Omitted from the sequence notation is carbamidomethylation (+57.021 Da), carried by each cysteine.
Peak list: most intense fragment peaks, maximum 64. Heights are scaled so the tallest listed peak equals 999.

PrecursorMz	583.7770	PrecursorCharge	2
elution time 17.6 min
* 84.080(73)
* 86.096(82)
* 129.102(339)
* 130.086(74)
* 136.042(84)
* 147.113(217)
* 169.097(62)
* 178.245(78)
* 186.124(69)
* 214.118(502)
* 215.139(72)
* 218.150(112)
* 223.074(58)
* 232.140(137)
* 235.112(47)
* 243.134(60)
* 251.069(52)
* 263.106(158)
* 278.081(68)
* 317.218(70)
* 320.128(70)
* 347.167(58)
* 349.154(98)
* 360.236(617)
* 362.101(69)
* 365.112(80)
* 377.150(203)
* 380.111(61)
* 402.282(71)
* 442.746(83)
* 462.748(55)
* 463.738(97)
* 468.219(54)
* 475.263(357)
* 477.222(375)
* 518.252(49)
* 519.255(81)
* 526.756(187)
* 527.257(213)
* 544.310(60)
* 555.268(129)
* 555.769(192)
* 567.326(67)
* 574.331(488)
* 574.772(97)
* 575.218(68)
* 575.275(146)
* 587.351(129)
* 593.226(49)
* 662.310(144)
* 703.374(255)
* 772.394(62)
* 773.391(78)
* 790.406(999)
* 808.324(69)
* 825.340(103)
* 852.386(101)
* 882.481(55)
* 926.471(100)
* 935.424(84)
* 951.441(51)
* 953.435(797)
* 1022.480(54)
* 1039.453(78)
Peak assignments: 147.113 (y1 +K), 360.236 (y3 +GR), 475.263 (y4 +D), 574.331 (y5 +V), 703.374 (y6 +E), 790.406 (y7 +S), 953.435 (y8 +M[+31.9898]), 477.222 (y8++), 526.756 (y9++ +V), 555.268 (y10++ +G), 214.118 (b3 +GGV), 377.150 (b4 +M[+31.9898]), 593.226 (b6 +SE), 129.102 (y1-H2O), 130.086 (y1-NH3), 772.394 (y7-H2O), 935.424 (y8-H2O), 468.219 (y8-H2O++), 575.218 (b6-H2O), 186.124 (a3), 349.154 (a4), 574.772 (p-H2O++), 223.074 (int M[+31.9898]S-CO), 235.112 (int VM[+31.9898]-CO), 251.069 (int M[+31.9898]S), 263.106 (int VM[+31.9898]), 320.128 (int GVM[+31.9898]), 362.101 (int M[+31.9898]SE-H2O), 380.111 (int M[+31.9898]SE), 84.080 (imm. K-NH3), 527.257 (y9++ isotope)
Peptide candidates:
- GGVM[+31.9898]SEVDGRK, probability 0.90
Modified residues: dioxidation on M4 | Elemental formula: C45H79N15O19S | Theoretical neutral mass: 1165.5397 Da | Mass error: -0.2 ppm | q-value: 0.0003 | Neutral mass: 1165.539 Da | Order not shown by the fragments: G9-R10

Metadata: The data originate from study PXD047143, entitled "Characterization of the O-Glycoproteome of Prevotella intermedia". The material is from Prevotella intermedia ATCC 25611 = DSM 20706. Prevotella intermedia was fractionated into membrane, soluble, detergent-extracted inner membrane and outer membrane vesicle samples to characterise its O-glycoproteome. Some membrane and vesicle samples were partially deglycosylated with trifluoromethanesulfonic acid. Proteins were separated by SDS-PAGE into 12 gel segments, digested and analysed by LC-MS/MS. Recorded for this sample: strain: ATCC 25611. Proteins were subjected to digestion with trypsin. MS/MS acquired on Orbitrap Fusion Lumos.